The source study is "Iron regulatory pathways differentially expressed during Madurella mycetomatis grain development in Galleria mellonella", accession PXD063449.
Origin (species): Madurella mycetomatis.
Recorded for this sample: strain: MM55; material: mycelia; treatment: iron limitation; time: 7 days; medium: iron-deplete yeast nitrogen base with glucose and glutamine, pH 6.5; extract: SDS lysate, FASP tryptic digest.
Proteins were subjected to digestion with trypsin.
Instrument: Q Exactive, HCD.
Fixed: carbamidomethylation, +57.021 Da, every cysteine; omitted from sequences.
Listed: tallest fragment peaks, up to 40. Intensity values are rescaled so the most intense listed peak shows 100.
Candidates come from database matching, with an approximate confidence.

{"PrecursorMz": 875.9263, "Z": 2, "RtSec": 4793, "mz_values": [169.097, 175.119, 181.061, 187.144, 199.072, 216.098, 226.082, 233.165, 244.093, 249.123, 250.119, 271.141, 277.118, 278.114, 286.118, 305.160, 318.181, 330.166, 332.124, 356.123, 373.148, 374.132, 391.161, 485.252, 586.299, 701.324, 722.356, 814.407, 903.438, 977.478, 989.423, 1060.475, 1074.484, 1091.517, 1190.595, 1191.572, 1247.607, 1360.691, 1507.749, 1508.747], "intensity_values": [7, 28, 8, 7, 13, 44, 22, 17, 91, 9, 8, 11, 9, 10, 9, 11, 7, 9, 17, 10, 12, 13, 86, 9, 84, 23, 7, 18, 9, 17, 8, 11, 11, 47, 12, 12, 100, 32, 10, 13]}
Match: NEFIGVNYIDTYFR (prob. 99%)
PTMs: none
Chemical formula: C82H115N19O24
Monoisotopic mass: 1749.8362 Da
Precursor error: +1.0 ppm
Intensity explained: 85%
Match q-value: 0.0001
Protein's organism: Madurella mycetomatis
Observed mass: 1749.838 Da
Order not shown by the fragments: N1-E2, Y12-F13
Peaks accounted for: 175.12: y1 +R | 485.25: y3 +YF | 586.30: y4 +T | 701.32: y5 +D | 814.41: y6 +I | 977.48: y7 +Y | 1091.52: y8 +N | 1190.60: y9 +V | 1247.61: y10 +G | 1360.69: y11 +I | 1507.75: y12 +F | 244.09: b2 +NE | 391.16: b3 +F | 305.16: y2-NH3 | 1074.48: y8-NH3 | 226.08: b2-H2O | 373.15: b3-H2O | 374.13: b3-NH3 | 216.10: a2 | 249.12: EF-CO internal | 250.12: NY-CO internal | 271.14: GVN internal | 277.12: EF internal | 278.11: NY internal | 318.18: FIG internal | 330.17: IDT internal | 1508.75: y12 13C